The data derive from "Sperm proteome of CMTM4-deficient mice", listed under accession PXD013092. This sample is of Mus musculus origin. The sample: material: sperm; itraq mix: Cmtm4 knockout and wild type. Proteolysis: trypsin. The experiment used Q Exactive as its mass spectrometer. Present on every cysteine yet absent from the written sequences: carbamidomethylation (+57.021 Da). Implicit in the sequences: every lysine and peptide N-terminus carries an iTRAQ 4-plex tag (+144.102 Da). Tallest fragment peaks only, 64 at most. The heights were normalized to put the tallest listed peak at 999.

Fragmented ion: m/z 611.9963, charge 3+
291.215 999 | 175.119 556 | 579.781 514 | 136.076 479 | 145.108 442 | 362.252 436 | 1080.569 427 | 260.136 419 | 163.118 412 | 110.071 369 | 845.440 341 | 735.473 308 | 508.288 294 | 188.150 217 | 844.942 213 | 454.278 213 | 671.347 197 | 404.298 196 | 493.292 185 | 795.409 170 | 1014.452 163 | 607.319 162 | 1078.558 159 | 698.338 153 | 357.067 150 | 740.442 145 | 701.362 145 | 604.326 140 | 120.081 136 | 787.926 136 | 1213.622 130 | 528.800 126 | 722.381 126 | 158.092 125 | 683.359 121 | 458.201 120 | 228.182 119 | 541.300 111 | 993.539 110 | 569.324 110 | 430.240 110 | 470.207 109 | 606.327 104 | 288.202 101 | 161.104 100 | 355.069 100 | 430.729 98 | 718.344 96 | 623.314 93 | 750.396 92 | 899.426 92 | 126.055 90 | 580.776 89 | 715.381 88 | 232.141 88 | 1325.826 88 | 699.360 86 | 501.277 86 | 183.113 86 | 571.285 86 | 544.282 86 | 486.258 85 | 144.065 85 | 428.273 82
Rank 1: DNGIRPSSLEQMAK [0.99]
PTMs: only the fixed ones
Explained intensity: 32%
Protein match: Trifunctional enzyme subunit beta, mitochondrial (Hadhb, Q99JY0)
Neutral mass: 1832.967 Da
Fragment ions:
145.108 → tag ion
232.141 → a1
260.136 → b1
291.215 → y1
362.252 → y2
454.278 → internal IRPS
486.258 → b8²⁺
493.292 → y3
544.282 → b4
604.326 → y4-NH3
607.319 → b10²⁺
671.347 → b11²⁺
683.359 → b5-NH3
750.396 → y5
787.926 → y13²⁺
1213.622 → b10